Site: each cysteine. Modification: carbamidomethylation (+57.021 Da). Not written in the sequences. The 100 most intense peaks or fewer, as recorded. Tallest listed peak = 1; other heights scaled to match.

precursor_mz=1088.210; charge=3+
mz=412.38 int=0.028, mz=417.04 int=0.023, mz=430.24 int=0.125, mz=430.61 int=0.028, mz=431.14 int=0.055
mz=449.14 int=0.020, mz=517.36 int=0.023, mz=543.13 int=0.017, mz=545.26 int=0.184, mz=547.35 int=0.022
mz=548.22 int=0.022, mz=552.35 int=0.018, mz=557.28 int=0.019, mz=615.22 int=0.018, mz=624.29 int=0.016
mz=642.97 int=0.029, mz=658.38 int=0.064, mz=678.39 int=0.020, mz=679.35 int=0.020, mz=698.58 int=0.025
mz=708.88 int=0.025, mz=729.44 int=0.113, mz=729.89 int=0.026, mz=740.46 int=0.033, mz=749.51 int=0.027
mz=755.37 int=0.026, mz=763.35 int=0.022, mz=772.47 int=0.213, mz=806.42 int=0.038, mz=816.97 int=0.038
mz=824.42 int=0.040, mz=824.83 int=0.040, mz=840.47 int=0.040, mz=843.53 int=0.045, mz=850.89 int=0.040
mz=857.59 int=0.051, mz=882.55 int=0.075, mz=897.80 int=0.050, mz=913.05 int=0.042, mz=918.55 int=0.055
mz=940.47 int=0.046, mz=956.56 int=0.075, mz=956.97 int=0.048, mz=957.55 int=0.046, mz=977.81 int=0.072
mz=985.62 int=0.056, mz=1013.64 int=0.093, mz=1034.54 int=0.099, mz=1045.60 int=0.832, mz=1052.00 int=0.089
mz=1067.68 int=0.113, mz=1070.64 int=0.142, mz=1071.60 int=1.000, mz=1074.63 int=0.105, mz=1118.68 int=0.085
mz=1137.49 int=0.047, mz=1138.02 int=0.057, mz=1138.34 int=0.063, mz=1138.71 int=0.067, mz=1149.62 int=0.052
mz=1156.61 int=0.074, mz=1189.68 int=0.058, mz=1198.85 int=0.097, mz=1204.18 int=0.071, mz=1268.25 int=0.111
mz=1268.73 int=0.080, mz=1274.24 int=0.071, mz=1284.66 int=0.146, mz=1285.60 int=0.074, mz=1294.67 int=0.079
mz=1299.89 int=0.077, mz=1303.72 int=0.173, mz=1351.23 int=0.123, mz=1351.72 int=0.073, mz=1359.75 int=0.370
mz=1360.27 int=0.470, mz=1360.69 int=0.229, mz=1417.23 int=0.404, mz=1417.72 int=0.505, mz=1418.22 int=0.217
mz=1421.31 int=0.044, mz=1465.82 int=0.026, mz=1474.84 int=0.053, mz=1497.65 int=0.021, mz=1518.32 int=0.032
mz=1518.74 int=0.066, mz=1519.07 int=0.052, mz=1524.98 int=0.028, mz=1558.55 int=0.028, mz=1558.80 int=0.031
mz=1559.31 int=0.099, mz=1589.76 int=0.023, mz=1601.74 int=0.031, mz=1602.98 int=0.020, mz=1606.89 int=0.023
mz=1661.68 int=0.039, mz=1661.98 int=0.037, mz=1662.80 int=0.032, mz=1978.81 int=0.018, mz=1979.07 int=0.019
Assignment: TLSMDLRSTLAEDDIGFIQAEVQALDPDAK, confident, 99%
PTMs: none
Elemental formula: C140H228N36O51S
Calculated monoisotopic mass: 3261.6075 Da
Matched intensity: 22%
Backbone bonds with an ion: 14 of 29
Residues whose order the peaks leave open: T1-L2, S3-L10, E12-I15, G16-I18, A20-E21, D28-A29
Fragment assignments: 430.24 y4, 545.26 y5, 642.97 y12(2+), 658.38 y6, 729.44 y7, 840.47 y8-NH3, 857.59 y8, 956.56 y9, 1118.68 b10, 1156.61 y11, 1189.68 b11, 1284.66 y12, 1285.60 y12 isotope, 1359.75 b25(2+), 1417.23 b26(2+), 1465.82 b27(2+), 1524.98 y28(2+), 1558.80 b29(2+), 1601.74 y15, 1661.68 b15, 1979.07 b18

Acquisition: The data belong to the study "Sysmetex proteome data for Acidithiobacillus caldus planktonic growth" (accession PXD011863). The sample was taken from Acidithiobacillus caldus. Experimental condition: material: planktonic cells. Peptides were generated by digestion with trypsin. The mass spectrometer was LTQ Orbitrap Elite. MS2 resolution: low (0.5 m/z tolerance).